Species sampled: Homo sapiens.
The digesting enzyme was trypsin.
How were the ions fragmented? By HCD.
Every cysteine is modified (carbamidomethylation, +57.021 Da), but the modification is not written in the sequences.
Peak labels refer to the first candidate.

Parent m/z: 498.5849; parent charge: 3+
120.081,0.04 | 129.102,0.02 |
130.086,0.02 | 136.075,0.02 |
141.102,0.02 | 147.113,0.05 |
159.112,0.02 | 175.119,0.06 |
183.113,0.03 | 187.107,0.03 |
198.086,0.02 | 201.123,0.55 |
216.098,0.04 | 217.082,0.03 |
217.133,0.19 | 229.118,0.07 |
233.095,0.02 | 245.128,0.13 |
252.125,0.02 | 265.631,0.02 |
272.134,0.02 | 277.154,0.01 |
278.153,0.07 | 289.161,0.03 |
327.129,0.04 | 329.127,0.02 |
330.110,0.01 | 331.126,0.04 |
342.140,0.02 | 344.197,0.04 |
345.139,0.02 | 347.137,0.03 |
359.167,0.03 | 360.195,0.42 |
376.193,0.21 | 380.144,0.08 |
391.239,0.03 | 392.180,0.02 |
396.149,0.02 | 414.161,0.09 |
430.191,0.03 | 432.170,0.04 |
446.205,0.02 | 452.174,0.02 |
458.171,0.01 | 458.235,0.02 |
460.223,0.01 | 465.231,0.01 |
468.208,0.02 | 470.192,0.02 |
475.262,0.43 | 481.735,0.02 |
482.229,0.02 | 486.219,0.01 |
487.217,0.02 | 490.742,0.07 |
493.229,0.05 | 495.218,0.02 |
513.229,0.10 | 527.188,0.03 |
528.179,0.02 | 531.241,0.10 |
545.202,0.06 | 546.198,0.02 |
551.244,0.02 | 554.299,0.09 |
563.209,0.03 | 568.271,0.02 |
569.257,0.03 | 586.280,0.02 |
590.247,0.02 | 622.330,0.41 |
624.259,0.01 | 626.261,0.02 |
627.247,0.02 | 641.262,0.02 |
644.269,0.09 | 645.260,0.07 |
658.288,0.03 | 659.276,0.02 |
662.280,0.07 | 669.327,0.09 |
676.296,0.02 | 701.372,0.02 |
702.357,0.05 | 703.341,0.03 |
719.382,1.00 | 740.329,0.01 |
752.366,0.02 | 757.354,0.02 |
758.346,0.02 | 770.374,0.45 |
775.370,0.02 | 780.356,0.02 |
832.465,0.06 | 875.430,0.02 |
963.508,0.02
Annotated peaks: 175.119: y1 +R, 289.161: y2 +N, 376.193: y3 +S, 475.262: y4 +V, 622.330: y5 +F, 719.382: y6 +P, 360.195: y6++, 832.465: y7 +L, 963.508: y8 +M, 187.107: b2 +VS, 430.191: b4 +EN, 531.241: b5 +T, 662.280: b6 +M, 775.370: b7 +L, 272.134: y2-NH3, 359.167: y3-NH3, 458.235: y4-NH3, 701.372: y6-H2O, 702.357: y6-NH3, 513.229: b5-H2O, 644.269: b6-H2O, 645.260: b6-NH3, 757.354: b7-H2O, 159.112: a2, 198.086: int. NT-H2O, 216.098: int. NT, 217.082: int. SE, 217.133: int. PF-CO, 233.095: int. TM, 245.128: int. PF, 327.129: int. ENT-H2O, 329.127: int. NTM-H2O, 331.126: int. SEN, 344.197: int. PFV, 345.139: int. ENT, 347.137: int. NTM, 432.170: int. SENT, 460.223: int. NTML, 120.081: F immonium
Putative peptide: VSENTMLPFVSNR
Reliability: secure, 99%
Mods: none
Elemental formula: C64H104N18O21S
Calculated mass: 1492.7344 Da
Source protein: Tektin-3 (TEKT3, Q9BXF9)
Residues: 75-87
Species: Homo sapiens
Precursor neutral mass: 1492.733 Da
Stretches of unproven order: V1-S2, E3-N4